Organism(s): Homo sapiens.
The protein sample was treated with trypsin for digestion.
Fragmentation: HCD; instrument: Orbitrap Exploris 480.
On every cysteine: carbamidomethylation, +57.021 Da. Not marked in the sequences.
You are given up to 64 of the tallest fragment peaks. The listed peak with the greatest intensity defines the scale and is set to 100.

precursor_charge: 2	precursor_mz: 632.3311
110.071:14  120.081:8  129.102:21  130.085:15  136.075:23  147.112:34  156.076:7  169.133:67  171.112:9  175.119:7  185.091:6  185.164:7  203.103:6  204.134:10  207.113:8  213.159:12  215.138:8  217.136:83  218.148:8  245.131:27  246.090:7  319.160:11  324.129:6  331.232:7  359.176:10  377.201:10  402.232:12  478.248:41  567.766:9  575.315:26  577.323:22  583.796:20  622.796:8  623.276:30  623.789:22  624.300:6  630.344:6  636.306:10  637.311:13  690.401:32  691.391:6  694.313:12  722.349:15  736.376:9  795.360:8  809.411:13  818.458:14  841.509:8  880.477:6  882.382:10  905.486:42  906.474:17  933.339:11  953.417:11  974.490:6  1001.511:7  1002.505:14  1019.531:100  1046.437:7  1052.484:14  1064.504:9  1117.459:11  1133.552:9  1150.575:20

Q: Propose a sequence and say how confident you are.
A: LMNSQLVTTEK (secure, 99%)

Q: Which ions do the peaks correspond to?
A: 1019.531 is y9, 217.136 is a2, 905.486 is y8, 478.248 is y4, 147.112 is y1, 690.401 is y6, 245.131 is b2, 577.323 is y5, 129.102 is y1-H2O, 1150.575 is y10, 130.085 is y1-NH3, 818.458 is y7, 1002.505 is y9-NH3, 213.159 is internal-LV, 377.201 is y3, 359.176 is b3, 1133.552 is y10-NH3, 185.164 is internal-LV-CO, 1001.511 is y9-H2O, 246.090 is internal-MN, 203.103 is internal-TT, 185.091 is internal-TT-H2O

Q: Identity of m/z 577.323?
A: m/z 577.323 is labelled y5, which refers to the last 5 residues (VTTEK), charge 1+.

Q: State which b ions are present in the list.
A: b2 and b3.